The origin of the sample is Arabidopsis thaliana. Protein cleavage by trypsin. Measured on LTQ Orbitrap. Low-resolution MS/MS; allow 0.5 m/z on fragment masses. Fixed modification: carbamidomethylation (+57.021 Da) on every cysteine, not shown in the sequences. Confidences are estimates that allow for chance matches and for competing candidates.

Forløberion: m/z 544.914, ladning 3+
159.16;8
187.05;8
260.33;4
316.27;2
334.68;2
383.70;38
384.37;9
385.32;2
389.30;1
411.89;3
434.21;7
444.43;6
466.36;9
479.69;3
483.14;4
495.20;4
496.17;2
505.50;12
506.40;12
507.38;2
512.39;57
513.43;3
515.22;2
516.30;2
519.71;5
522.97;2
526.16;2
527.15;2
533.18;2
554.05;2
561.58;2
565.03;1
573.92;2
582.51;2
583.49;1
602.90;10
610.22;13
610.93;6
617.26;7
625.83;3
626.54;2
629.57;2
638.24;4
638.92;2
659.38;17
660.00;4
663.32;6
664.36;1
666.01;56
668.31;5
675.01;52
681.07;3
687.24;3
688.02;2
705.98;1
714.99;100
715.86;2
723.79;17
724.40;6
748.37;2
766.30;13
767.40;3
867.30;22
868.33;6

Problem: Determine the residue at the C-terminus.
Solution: K (lysine).

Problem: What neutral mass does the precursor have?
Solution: (m/z − 1.00728) × 3 = 1631.720 Da.

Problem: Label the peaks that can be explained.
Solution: y(2) = 260.33, y(6) = 766.30, y(6)^2 = 383.70, y(9)^2 = 602.90, y(10)^2 = 659.38, y(11)^2 = 723.79, b(2) = 187.05, b(7) = 867.30, b(11)^2 = 687.24, y(6)-98 = 668.31, y(10)-98^2 = 610.22, y(11)-98^2 = 675.01, y(11)-18^2 = 714.99, b(11)-98^2 = 638.24, a(2) = 159.16, parent-98^3 = 512.39, y(6) M+1 = 767.40, b(7) M+1 = 868.33

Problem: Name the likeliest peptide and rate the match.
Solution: SVELS(ph)RDPS(ph)LEIK
Probability: 0.99

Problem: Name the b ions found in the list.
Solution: b2, b7 and b11.

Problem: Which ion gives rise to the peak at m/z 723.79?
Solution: It is y(11)^2 at m/z 723.79: the last 11 residues (ELSRDPSLEIK), charge 2+.